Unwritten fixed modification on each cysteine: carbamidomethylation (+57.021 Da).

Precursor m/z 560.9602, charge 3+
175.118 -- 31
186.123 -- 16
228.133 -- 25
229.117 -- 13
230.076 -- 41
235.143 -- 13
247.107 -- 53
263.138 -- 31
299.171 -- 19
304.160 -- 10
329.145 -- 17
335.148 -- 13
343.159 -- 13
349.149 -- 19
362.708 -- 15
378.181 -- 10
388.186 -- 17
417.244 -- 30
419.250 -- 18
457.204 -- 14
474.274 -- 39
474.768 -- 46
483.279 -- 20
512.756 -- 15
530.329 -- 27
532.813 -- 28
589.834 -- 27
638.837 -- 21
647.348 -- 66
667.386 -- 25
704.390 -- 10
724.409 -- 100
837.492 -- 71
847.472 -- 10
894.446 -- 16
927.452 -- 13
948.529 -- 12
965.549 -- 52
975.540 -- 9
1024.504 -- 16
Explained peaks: 175.118: y1; 304.160: y2; 417.244: y3; 530.329: y4; 667.386: y5; 724.409: y6; 362.708: y6^2; 837.492: y7; 419.250: y7^2; 965.549: y8; 483.279: y8^2; 532.813: y9^2; 589.834: y10^2; 647.348: y11^2; 388.186: b3; 948.529: y8-NH3; 474.274: y8-H2O^2; 474.768: y8-NH3^2; 638.837: y11-NH3^2; 247.107: a2; 228.133: internal-VQ; 229.117: internal-LD; 230.076: internal-DN; 299.171: internal-QLG; 329.145: internal-DNV; 343.159: internal-LDN; 457.204: internal-DNVQ
Proposed sequence: [Glu->pyro-Glu]-EYLDNVQLGHILER
Match probability: 0.75
Precursor neutral mass: 1679.859 Da

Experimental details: Derived from Homo sapiens. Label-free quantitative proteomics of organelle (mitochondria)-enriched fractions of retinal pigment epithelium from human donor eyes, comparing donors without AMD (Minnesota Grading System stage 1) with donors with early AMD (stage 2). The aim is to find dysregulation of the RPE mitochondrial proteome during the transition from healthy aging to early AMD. Conditions of this sample: material: retinal pigment epithelium, organelle-enriched fraction; clinical group: early AMD (Minnesota Grading System stage 2). Proteins were cut into peptides with trypsin. The instrument was Orbitrap Fusion Lumos.